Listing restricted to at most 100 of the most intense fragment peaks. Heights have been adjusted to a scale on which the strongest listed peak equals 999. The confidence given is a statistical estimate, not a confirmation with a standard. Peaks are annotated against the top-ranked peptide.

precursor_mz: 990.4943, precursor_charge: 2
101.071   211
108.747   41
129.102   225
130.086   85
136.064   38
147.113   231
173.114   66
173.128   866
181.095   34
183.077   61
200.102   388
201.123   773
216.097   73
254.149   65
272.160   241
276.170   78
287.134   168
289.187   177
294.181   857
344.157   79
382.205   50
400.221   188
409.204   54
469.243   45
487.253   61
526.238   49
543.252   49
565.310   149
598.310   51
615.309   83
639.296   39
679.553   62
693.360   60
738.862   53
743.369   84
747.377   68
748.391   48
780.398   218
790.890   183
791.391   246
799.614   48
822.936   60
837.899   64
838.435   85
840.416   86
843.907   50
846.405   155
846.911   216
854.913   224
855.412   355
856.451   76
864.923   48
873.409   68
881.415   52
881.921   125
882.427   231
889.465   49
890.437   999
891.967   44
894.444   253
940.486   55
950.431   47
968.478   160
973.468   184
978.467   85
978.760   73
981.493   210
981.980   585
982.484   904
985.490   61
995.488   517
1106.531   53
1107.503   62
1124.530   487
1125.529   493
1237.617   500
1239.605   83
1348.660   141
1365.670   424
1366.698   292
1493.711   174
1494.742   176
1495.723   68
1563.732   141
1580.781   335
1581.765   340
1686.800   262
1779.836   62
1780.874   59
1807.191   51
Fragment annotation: y1+ +K 147.113 | y2+ +F 294.181 | y3+ +D 409.204 | y4+ +R 565.310 | y5+ +Q 693.360 | y6+ +S 780.398 | y7+ +N 894.444 | y8+ +T 995.488 | y9+ +E 1124.530 | y10+ +L 1237.617 | y11+ +Q 1365.670 | y12+ +Q 1493.711 | y12++ 747.377 | y13+ +S 1580.781 | y13++ 790.890 | y14++ +Q 854.913 | y15+ +A 1779.836 | y15++ 890.437 | b2+ +TV 201.123 | b3+ +A 272.160 | b4+ +Q 400.221 | b5+ +S 487.253 | b6+ +Q 615.309 | b7+ +Q 743.369 | b8+ +L 856.451 | b9+ +E 985.490 | b15+ 1686.800 | b15++ 843.907 | y1-H2O+ 129.102 | y1-NH3+ 130.086 | y2-H2O+ 276.170 | y8-NH3+ 978.467 | y9-H2O+ 1106.531 | y9-NH3+ 1107.503 | y11-NH3+ 1348.660 | y12-NH3++ 738.862 | y13-NH3+ 1563.732 | y14-NH3++ 846.405 | y15-H2O++ 881.415 | y15-NH3++ 881.921 | b3-H2O+ 254.149 | b4-H2O+ 382.205 | b5-H2O+ 469.243 | b8-H2O+ 838.435 | b9-NH3+ 968.478 | a2+ 173.128 | precursor-H2O++ 981.493 | precursor-NH3++ 981.980 | int. AQ 200.102 | int. QS 216.097 | int. AQS 287.134 | int. QSQ 344.157 | immonium Q 101.071 | y13++ isotope 791.391 | y14-NH3++ isotope 846.911 | y14++ isotope 855.412 | y15-NH3++ isotope 882.427 | precursor-NH3++ isotope 982.484 | y9+ isotope 1125.529
Peptide: TVAQSQQLETNSQRDFK (almost certain)
Theoretical neutral mass: 1978.9708 Da | Mass error: +1.6 ppm | Share of listed intensity explained: 85% | Protein: Replication factor C subunit 3 (RFC3, P40938) | Species: Homo sapiens | Neutral mass: 1978.974 Da

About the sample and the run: Sample organism: Homo sapiens. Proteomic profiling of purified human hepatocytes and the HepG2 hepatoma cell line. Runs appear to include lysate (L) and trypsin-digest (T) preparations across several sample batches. Sample conditions: method: Q Exactive, LC-MS/MS. Proteolytic enzyme: trypsin. Peptide fragmentation: HCD.